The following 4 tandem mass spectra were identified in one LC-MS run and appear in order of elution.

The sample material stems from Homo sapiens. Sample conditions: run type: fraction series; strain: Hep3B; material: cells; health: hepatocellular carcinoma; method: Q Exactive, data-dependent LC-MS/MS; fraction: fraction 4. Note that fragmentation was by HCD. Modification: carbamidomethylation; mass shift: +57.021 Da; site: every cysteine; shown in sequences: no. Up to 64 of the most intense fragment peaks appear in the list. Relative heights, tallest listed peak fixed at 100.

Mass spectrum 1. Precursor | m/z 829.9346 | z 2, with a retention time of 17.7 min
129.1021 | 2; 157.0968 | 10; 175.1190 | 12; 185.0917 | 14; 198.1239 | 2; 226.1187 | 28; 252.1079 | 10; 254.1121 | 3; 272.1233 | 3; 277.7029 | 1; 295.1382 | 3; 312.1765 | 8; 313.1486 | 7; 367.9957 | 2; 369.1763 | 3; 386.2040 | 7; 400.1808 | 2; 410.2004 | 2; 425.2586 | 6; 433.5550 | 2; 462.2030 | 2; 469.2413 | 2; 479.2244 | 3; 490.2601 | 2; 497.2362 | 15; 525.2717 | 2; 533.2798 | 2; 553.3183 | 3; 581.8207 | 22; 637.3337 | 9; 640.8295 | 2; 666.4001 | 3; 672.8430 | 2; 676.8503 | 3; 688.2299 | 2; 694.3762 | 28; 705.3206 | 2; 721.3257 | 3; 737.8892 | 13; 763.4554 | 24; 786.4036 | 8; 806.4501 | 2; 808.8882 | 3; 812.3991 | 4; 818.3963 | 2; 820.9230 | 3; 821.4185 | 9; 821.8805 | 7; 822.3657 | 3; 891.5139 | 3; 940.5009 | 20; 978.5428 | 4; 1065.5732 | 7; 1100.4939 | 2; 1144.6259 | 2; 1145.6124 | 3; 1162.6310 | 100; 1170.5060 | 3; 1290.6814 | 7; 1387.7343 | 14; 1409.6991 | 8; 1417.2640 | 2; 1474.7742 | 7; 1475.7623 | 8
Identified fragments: y1+ = 175.1190, y2+ = 312.1765, y3+ = 425.2586, y4+ = 553.3183, y5+ = 666.4001, y6+ = 763.4554, y7+ = 891.5139, y8+ = 978.5428, y9+ = 1065.5732, y10+ = 1162.6310, y10++ = 581.8207, y11+ = 1290.6814, y12+ = 1387.7343, y12++ = 694.3762, y13+ = 1474.7742, y13++ = 737.8892, b2+ = 185.0917, b3+ = 272.1233, b4+ = 369.1763, b5+ = 497.2362, y10-H2O+ = 1144.6259, y10-NH3+ = 1145.6124, y11-NH3++ = 637.3337, b3-H2O+ = 254.1121, b5-H2O+ = 479.2244, a2+ = 157.0968, a5+ = 469.2413, precursor-H2O++ = 820.9230, precursor-NH3++ = 821.4185, internal PQ-CO = 198.1239, internal PQ = 226.1187, internal SPQ-H2O = 295.1382, internal SPQ = 313.1486, internal QPSS = 400.1808, internal PSPQ = 410.2004
Top candidate: SPSPQPSSQPLQIHR (confidence 99%)
Chemical formula: C71H115N23O23 | Stretches of unproven order: S1-P2

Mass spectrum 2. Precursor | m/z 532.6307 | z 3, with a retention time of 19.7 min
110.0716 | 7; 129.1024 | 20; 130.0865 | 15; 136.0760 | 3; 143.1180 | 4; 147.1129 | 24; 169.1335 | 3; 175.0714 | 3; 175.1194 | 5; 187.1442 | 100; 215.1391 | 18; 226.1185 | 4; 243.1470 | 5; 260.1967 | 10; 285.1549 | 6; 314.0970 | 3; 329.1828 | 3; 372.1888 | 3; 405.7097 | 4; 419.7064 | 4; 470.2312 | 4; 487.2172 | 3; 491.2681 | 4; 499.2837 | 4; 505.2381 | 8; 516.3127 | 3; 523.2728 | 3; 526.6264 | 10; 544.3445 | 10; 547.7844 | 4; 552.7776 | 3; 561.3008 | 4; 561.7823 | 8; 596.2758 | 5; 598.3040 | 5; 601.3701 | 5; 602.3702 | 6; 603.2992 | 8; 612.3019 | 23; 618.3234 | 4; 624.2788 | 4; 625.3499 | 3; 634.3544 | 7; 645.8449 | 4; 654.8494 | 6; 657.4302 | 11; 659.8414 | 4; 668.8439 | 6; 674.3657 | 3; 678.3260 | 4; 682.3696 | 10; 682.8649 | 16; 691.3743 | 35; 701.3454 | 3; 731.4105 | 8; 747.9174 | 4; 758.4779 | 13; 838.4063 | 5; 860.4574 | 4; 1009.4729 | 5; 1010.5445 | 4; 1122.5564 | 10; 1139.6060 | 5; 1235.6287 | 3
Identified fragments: y1+ = 147.1129, y2+ = 260.1967, y3++ = 187.1442, y5+ = 544.3445, y6+ = 657.4302, y7+ = 758.4779, y10+ = 1139.6060, y11++ = 634.3544, y12++ = 691.3743, y13++ = 747.9174, b2+ = 215.1391, b3+ = 329.1828, b6+ = 701.3454, b7+ = 838.4063, b7++ = 419.7064, b8++ = 470.2312, b11++ = 612.3019, b12++ = 668.8439, y1-H2O+ = 129.1024, y1-NH3+ = 130.0865, y10-H2O++ = 561.3008, y11-H2O++ = 625.3499, y12-H2O++ = 682.3696, y12-NH3++ = 682.8649, b11-H2O++ = 603.2992, b12-H2O++ = 659.8414, precursor-H2O+++ = 526.6264, internal NK = 243.1470, internal LGN = 285.1549, internal NKE = 372.1888, internal NKED = 487.2172, H immonium = 110.0716
Top candidate: TINKEDHTLGNIIK (confidence 99%)
Chemical formula: C69H118N20O23 | Stretches of unproven order: E5-D6, G10-N11

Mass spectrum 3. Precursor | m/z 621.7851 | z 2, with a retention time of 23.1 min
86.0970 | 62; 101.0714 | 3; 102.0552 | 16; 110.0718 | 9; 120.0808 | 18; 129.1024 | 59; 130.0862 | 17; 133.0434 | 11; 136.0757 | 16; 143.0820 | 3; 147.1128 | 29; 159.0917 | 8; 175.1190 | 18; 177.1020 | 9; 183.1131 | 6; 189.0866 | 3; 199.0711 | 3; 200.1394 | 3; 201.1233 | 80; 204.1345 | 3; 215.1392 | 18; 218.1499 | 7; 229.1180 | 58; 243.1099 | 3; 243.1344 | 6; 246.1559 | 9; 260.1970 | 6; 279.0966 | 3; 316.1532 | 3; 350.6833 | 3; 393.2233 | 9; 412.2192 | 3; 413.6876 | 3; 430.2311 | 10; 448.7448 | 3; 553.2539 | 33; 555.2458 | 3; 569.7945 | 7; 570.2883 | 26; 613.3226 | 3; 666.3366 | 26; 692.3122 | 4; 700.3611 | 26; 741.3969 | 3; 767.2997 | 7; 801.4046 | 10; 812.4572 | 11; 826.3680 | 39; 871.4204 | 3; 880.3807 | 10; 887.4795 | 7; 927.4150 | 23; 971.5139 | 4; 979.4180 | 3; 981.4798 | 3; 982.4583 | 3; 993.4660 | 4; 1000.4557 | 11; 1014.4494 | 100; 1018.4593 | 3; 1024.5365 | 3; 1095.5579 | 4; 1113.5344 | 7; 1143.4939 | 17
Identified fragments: y1+ = 175.1190, y2+ = 246.1559, y3+ = 393.2233, y4+ = 553.2539, y5+ = 666.3366, y6+ = 826.3680, y6++ = 413.6876, y7+ = 927.4150, y8+ = 1014.4494, y9+ = 1143.4939, b2+ = 229.1180, b3+ = 316.1532, a2+ = 201.1233, internal ST = 189.0866, L/I immonium = 86.0970, E immonium = 102.0552, F immonium = 120.0808, C(cam) immonium = 133.0434
Top candidate: VESTCLCFAR (confidence 99%)
Chemical formula: C51H83N15O17S2 | Stretches of unproven order: none

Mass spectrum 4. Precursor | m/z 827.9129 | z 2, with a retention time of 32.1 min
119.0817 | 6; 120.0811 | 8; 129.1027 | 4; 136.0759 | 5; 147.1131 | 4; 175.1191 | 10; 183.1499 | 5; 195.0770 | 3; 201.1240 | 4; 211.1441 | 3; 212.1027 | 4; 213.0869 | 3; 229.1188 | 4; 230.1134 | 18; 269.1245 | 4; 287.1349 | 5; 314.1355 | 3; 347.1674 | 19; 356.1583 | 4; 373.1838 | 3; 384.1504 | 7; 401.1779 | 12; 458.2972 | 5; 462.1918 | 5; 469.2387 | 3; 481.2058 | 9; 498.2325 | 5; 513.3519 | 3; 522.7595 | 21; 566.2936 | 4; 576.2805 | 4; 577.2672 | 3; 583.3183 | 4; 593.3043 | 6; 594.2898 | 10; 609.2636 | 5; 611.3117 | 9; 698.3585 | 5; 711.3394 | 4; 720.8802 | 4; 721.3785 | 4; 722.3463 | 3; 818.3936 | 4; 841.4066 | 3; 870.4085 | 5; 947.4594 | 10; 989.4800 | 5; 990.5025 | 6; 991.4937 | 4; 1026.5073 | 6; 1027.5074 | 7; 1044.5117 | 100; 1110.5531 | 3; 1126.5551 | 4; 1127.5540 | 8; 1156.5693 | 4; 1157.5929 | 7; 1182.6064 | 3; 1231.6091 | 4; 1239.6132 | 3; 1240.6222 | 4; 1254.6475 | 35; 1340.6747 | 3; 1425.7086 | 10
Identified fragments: y1+ = 175.1191, y3+ = 347.1674, y4+ = 462.1918, y5+ = 609.2636, y6+ = 722.3463, y8+ = 947.4594, y9+ = 1044.5117, y9++ = 522.7595, y10+ = 1157.5929, y11+ = 1254.6475, y13+ = 1425.7086, b2+ = 230.1134, b3+ = 287.1349, b4+ = 401.1779, b5+ = 498.2325, b6+ = 611.3117, y9-H2O+ = 1026.5073, b2-H2O+ = 212.1027, b2-NH3+ = 213.0869, b3-H2O+ = 269.1245, b4-NH3+ = 384.1504, b5-NH3+ = 481.2058, b6-H2O+ = 593.3043, b6-NH3+ = 594.2898, a4+ = 373.1838, a6+ = 583.3183, internal PL-CO = 183.1499, internal PL = 211.1441, F immonium = 120.0811, y9-H2O+ isotope = 1027.5074
Top candidate: TQGNPLPPQIFN[+0.9840]GDR (confidence 99%)
Chemical formula: C72H111N21O24 | Stretches of unproven order: T1-Q2, P8-Q9, G13-D14